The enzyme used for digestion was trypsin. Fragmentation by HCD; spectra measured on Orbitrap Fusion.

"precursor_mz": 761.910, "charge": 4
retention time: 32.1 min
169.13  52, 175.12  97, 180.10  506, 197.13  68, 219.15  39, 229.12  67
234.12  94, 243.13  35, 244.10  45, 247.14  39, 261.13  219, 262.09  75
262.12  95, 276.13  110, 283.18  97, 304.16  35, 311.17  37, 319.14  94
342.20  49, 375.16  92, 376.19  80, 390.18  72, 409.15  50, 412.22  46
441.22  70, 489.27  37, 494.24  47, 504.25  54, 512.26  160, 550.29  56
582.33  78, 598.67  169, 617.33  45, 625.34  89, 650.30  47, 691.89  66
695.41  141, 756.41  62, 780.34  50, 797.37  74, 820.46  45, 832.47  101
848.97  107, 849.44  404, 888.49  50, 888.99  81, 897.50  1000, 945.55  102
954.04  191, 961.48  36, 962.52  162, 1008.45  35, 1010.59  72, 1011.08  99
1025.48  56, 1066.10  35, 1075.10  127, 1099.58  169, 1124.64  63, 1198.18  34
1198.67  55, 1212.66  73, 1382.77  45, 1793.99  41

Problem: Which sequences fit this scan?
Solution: IM[+15.9949]NFGAFVEILPGKEGLLHISHIAHER (0.99)

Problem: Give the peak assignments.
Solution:
175.12	y1+
197.13	b2-CH4SO+
219.15	int FV-CO
229.12	int VE
234.12	int NF-CO
243.13	int EI
247.14	int FV
261.13	b2+
262.09	int M[+15.9949]N
262.12	int NF
276.13	int FGA
283.18	int PGK
304.16	y2+
311.17	b3-CH4SO+
319.14	int NFG
342.20	int VEI
376.19	int FVE
390.18	int NFGA
409.15	int M[+15.9949]NF
412.22	int PGKE
441.22	y3+
489.27	int FVEI
512.26	y4+
550.29	y9++
582.33	int PGKEGL
598.67	y16+++
625.34	y5+
650.30	b6+
691.89	y12++
756.41	y13++
780.34	b7-NH3+
797.37	b7+
820.46	y14++
848.97	y15++
849.44	y7+
888.49	y16-H2O++
888.99	y16-NH3++
897.50	y16++
954.04	y17++
961.48	b9-CH4SO+
962.52	y8+
1008.45	b9-NH3+
1025.48	b9+
1066.10	y19-H2O++
1075.10	y19++
1099.58	y9+
1124.64	y20++
1198.18	y21++
1198.67	y21++ 13C
1212.66	y10+
1382.77	y12+
1793.99	y16+

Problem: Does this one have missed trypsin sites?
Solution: 1; cleavage was missed after K14.

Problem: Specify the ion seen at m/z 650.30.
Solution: The peak at m/z 650.30 comes from b6+, that is, the first 6 residues (IMNFGA), charge 1+.

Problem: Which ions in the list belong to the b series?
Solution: b2, b6, b7 and b9.